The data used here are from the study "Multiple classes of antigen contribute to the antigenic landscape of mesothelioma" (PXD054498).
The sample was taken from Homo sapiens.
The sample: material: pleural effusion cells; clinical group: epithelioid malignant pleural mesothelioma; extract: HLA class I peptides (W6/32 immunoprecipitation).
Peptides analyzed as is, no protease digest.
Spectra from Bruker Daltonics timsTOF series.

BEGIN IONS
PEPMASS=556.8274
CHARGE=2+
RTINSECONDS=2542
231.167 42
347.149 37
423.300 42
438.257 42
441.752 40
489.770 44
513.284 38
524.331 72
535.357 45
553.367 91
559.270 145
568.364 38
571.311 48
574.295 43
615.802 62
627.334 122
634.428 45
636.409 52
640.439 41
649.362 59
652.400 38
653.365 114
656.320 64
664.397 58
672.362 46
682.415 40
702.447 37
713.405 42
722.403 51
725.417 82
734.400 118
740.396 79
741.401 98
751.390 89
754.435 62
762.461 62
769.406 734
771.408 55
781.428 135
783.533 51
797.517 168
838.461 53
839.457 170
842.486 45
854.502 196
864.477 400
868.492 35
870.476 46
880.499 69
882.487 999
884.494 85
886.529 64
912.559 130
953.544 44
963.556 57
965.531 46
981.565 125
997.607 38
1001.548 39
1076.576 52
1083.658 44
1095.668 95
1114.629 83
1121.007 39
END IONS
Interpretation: AEEKTPLLVL
Match probability: 0.99
Modified residues: none; Calculated monoisotopic mass: 1111.6489 Da; Precursor error: -7.7 ppm; Cleavages seen: 7 of 9; From protein: Torsin-4A (TOR4A, Q9NXH8); Organism: Homo sapiens; Precursor neutral mass: 1111.640 Da; Order taken from the database: A1-E2, K4-T5
Explained peaks: y2 231.167 | y7 783.533 | y8 912.559 | b5 559.270 | b6 656.320 | b7 769.406 | b8 882.487 | b8^2 441.752 | b9 981.565 | b7-H2O 751.390 | b8-H2O 864.477 | b9-H2O 963.556 | a7 741.401 | a8 854.502 | int(PLLV) 423.300